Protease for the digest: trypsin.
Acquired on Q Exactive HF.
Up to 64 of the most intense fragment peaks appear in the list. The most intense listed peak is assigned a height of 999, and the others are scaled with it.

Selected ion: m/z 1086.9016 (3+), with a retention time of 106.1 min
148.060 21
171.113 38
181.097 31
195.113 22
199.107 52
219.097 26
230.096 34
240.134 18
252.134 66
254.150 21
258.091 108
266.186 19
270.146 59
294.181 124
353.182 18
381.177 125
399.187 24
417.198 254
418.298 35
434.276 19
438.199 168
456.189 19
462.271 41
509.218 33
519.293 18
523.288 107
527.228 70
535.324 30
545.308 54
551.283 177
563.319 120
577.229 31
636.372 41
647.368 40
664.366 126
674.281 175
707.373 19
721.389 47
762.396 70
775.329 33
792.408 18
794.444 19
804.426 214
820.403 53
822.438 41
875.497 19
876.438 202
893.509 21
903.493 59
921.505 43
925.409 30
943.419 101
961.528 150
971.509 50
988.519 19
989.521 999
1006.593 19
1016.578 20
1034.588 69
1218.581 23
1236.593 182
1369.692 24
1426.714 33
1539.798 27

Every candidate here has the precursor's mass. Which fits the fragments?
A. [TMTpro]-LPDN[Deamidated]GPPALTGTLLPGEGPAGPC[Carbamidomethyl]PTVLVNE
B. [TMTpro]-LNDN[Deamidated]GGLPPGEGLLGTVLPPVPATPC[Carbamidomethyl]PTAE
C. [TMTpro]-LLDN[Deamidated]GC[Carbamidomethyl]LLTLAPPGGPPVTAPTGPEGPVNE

B - [TMTpro]-LNDN[Deamidated]GGLPPGEGLLGTVLPPVPATPC[Carbamidomethyl]PTAE.

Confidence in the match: 98%
Assigned peaks: y1 (148.060); y2 (219.097); y4 (417.198); y5 (577.229); y6 (674.281); y7 (775.329); y9 (943.419); y12 (1236.593); b1 (418.298); b3 (647.368); b4 (762.396); b6 (876.438); b7 (989.521); b11 (1369.692); b12 (1426.714); b13 (1539.798); y4-H2O (399.187); y9-H2O (925.409); y12-H2O (1218.581); b7-H2O (971.509); a7 (961.528); internal GL (171.113); internal TP-H2O (181.097); internal PP (195.113); internal TP (199.107); internal PC[Carbamidomethyl]-CO (230.096); internal PPG (252.134); internal PC[Carbamidomethyl] (258.091); internal PAT (270.146); internal PPV (294.181); internal PPGE (381.177); internal PPGEG (438.199); internal TPC[Carbamidomethyl]P (456.189); internal PPVPA (462.271); internal PATPC[Carbamidomethyl] (527.228); internal PPGEGL (551.283); internal PPVPAT (563.319)